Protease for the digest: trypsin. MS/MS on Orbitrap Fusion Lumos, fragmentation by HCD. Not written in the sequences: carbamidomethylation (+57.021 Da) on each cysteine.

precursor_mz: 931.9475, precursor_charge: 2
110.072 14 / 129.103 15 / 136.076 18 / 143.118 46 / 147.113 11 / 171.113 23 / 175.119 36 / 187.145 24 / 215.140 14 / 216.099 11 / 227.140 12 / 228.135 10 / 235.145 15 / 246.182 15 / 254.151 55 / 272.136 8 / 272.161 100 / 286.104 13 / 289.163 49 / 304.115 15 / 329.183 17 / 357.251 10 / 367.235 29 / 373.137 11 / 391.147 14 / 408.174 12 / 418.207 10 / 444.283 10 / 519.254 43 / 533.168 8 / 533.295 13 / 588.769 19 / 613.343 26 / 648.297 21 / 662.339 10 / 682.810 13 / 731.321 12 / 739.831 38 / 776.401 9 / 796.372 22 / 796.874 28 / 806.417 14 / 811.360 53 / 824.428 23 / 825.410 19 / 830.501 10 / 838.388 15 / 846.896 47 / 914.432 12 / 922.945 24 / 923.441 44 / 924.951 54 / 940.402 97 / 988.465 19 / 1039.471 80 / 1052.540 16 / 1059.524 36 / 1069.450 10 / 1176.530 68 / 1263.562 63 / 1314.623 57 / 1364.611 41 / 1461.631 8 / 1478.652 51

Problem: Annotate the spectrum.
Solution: 272.16: b3 | 940.40: y7 | 1039.47: y8 | 1176.53: y9 | 1263.56: y10 | 254.15: b3-H2O | 811.36: y6 | 1478.65: y12 | 289.16: y2 | 846.90: y14²⁺ | 143.12: a2 | 923.44: p-NH3²⁺ | 519.25: y4 | 1364.61: y11 | 739.83: y12²⁺ | 175.12: y1 | 367.24: b4-H2O | 796.87: y13²⁺ isotope | 187.15: int. IT-CO | 922.95: p-H2O²⁺ | 171.11: b2 | 824.43: b8 | 796.37: y13²⁺ | 648.30: y5 | 588.77: y9²⁺ | 136.08: imm(Y) | 329.18: int. TIN | 1052.54: b10 | 838.39: y14-NH3²⁺ | 806.42: b8-H2O | 110.07: imm(H) | 215.14: int. IT | 682.81: y11²⁺ | 731.32: y12-NH3²⁺ | 216.10: int. NT | 228.14: int. IN | 418.21: y3 | 1461.63: y12-NH3 | 272.14: y2-NH3

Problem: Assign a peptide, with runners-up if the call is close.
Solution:
#1 GITINTSHVEYETENR (99%)

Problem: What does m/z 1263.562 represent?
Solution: The m/z 1263.562 peak is y10, meaning the last 10 residues (SHVEYETENR), charge 1+.

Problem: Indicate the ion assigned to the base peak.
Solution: m/z 272.161 is assigned as b3, that is, the first 3 residues (GIT), charge 1+.